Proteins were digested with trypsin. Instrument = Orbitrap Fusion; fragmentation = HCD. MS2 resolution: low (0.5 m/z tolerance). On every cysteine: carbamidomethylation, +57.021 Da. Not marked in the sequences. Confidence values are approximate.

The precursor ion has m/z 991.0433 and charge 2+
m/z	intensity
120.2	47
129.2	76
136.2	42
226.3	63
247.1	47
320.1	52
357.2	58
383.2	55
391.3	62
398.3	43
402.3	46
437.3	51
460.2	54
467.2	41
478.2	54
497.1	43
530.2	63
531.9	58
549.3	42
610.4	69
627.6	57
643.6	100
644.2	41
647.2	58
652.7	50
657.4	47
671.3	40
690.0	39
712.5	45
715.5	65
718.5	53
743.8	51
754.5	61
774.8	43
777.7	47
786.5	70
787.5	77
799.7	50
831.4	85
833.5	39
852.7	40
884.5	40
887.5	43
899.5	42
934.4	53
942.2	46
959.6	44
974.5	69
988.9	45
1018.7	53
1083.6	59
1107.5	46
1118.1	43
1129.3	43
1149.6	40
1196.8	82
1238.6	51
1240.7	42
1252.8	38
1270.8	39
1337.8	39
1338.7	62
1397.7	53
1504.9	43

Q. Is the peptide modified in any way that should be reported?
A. None to report.

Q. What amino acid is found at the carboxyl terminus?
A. K (lysine).

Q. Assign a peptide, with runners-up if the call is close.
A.
1) KYVSAYEQLLAGQGNVLK (prob. 99%)

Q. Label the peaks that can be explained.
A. 715.5 (y7), 786.5 (y8), 899.5 (y9), 391.3 (b3), 478.2 (b4), 549.3 (b5), 712.5 (b6), 129.2 (y1-H2O), 136.2 (imm(Y))